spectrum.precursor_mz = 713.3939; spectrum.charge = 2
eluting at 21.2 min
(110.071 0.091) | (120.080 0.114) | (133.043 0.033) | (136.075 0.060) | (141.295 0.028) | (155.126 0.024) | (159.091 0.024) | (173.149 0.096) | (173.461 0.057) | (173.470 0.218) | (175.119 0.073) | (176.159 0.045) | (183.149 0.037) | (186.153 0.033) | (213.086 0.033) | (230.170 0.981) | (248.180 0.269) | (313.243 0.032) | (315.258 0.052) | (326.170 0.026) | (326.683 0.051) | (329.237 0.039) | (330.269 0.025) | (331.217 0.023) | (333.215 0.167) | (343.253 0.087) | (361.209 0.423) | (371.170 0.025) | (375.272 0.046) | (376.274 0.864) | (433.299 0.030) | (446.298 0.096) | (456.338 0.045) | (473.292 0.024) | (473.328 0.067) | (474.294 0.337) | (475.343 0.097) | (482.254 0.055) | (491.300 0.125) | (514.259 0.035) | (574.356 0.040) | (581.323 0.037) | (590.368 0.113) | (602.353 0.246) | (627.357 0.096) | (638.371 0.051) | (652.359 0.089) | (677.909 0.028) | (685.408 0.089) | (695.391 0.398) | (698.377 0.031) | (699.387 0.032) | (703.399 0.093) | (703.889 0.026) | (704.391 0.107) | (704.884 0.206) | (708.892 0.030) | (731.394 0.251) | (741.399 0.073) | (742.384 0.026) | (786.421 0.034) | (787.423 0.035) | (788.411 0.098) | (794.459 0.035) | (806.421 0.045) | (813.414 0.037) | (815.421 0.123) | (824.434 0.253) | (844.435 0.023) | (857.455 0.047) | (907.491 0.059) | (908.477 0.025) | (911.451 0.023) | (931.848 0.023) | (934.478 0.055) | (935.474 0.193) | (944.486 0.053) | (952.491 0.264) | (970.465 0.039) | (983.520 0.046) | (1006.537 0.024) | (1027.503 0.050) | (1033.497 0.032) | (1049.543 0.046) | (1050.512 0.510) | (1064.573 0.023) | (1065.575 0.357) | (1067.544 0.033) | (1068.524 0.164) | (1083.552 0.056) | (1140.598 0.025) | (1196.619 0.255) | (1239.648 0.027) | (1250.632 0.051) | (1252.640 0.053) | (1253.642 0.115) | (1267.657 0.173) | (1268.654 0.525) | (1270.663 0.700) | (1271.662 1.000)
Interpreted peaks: Imm-F 120.080; whole tag 230.170; a1 333.215; b1 361.209; y1 376.274; a2 446.298; y2-H2O 473.292; b2 474.294; y2 491.300; a3 574.356; b3 602.353; y3 638.371; y4 695.391; a4 703.399; prec-H2O++ 704.391; prec-NH3++ 704.884; b4 731.394; b5 788.411; y5-H2O 806.421; y5 824.434; y6-H2O 934.478; y6 952.491; b7 1050.512; y7 1065.575
ID: [TMT6plex]-MIQEGFDK[TMT6plex]
How sure: very high
Mods: a TMT 6/10/11-plex tag on the N-terminus and a TMT 6/10/11-plex tag on K8; Share of listed intensity explained: 48%; Backbone bonds with an ion: 7 of 7; Protein: GTPase-activating protein for-like protein (CTHT_0033600, G0S5U0); Taxon: Chaetomium thermophilum; Neutral mass: 1424.773 Da
Likely co-fragmented peptide: [TMT6plex]-LLNDYSDK[TMT6plex] [z=2] - b2 456.338; b4 685.408; y4 741.399; y6 970.465; y7 1083.552

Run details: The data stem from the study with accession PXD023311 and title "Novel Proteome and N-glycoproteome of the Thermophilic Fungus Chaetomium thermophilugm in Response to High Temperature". Origin (species): Thermochaetoides thermophila. Recorded for this sample: strain: CGMCC 3.17990; material: mycelium; medium: CCM medium; time: 3 days growth; temperature: 30, 50 and 55 °C mixed in one TMT set; fraction: 16. The peptides come from proteins digested with trypsin. Fragmentation by HCD; spectra measured on Q Exactive Plus.